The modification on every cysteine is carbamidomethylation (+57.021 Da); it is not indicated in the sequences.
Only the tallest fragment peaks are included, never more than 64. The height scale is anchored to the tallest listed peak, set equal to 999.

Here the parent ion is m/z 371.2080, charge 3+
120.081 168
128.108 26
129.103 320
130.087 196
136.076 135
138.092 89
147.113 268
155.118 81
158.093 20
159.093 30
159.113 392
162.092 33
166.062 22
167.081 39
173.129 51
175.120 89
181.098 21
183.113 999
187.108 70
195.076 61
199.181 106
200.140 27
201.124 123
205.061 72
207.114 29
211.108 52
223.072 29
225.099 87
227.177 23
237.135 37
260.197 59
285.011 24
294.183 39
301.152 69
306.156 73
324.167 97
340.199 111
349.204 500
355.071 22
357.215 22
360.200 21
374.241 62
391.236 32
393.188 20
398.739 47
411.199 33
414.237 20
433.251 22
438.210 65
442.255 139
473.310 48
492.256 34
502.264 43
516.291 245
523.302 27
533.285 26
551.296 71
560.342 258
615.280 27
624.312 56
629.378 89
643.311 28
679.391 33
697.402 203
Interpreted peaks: y_1 147.113 | y_2 260.197 | y_3 374.241 | y_4 473.310 | y_5 560.342 | y_6 697.402 | y_6++ 349.204 | y_7++ 398.739 | y_8++ 442.255 | y_1-H2O 129.103 | y_1-NH3 130.087 | y_3-NH3 357.215 | y_6-H2O 679.391 | y_6-H2O++ 340.199 | y_8-H2O++ 433.251 | b_2-H2O 211.108 | a_2 201.124 | internal SVN 301.152 | internal SVH-H2O 306.156 | internal SVH 324.167 | internal SVHS 411.199 | internal SVNL 414.237 | internal HSVN 438.210
Candidates, best first:
1. EVSVHSVNLK (99%)
Explained intensity: 44%; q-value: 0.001; Taxon: Bombyx mori; Measured neutral mass: 1110.602 Da

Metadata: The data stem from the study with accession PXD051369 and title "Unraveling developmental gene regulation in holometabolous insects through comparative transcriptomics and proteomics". The sample was prepared from Bombyx mori. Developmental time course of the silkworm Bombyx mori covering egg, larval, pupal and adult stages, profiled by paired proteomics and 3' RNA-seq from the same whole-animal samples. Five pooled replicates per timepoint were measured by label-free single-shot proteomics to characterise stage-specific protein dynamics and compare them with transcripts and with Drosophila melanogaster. Experimental condition: material: whole animal; time: pupa, day 3 post-pupation; stage: pupa. For digestion, trypsin was used. Recorded with HCD fragmentation (instrument: Orbitrap Exploris 480).